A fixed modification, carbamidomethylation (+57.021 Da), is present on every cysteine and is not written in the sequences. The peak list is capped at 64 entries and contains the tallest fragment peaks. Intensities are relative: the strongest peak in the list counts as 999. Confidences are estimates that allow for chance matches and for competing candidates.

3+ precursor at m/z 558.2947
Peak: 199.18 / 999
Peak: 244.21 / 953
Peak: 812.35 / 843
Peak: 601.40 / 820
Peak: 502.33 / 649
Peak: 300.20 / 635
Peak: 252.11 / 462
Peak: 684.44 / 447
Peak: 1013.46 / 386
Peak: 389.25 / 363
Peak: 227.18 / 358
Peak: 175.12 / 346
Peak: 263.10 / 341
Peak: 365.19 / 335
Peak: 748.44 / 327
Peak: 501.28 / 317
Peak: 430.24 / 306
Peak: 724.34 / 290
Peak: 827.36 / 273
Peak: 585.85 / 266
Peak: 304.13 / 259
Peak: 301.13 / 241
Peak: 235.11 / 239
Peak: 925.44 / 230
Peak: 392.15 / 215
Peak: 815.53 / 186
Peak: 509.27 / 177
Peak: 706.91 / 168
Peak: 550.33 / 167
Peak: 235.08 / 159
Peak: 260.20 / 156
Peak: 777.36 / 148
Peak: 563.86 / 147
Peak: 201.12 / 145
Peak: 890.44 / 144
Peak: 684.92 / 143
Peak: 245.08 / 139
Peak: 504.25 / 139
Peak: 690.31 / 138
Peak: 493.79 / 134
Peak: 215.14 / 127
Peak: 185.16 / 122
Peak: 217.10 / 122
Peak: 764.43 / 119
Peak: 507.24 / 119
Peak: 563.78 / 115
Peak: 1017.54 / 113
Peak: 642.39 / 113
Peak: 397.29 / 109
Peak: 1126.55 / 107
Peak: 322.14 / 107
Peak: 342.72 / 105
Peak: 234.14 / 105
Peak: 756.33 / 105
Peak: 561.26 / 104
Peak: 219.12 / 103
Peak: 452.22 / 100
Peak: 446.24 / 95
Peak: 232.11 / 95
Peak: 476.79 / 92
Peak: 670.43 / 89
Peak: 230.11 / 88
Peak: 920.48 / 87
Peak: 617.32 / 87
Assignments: y1 at 175.12 | y3 at 389.25 | y4 at 502.33 | y5 at 601.40 | y6 at 748.44 | b2 at 252.11 | b3 at 365.19 | b4 at 452.22 | b8 at 812.35 | b9 at 925.44 | y6-CH4SO at 684.44 | b2-NH3 at 235.08
Match: NHISSTGDIM(+15.99)VLTIR (99%)
Elemental formula: C70H121N21O24S
Precursor mass error: +0.5 ppm
Explained intensity: 32%
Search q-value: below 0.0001
Taxon: Entamoeba histolytica
Residues the ladder does not order: N1-H2, S5-D8, T13-I14

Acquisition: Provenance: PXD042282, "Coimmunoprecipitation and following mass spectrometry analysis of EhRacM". The sample comes from Entamoeba histolytica HM-1:IMSS. Recorded for this sample: strain: HM-1:IMSS; material: trophozoites; genotype: empty vector (pEhEx-HA mock); treatment: DSP crosslinking; medium: BIS medium; extract: anti-HA co-immunoprecipitation eluate. Peptides were generated by digestion with trypsin. Instrument of acquisition: Orbitrap Fusion Lumos.